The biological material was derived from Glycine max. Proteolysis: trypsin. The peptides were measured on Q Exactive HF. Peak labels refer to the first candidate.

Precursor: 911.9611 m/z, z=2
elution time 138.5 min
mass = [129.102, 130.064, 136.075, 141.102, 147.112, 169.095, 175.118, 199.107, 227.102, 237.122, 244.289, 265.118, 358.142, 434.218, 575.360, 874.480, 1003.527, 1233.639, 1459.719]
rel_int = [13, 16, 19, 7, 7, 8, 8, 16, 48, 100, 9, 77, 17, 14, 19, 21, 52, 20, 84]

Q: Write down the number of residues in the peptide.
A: 15 residues.

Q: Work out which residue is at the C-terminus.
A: R (arginine).

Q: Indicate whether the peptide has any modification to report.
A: Yes. Modification entry: carbamidomethylation on C13.

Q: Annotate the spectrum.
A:
- imm(Y), 136.075
- y1, 175.118
- int. PE-CO, 199.107
- int. PE, 227.102
- a2, 237.122
- b2, 265.118
- int. PEM, 358.142
- y3, 434.218
- y7, 874.480
- y8, 1003.527
- y10, 1233.639
- y12, 1459.719

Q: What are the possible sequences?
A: TYVPEMVELLVDC(cam)VR, probability 99%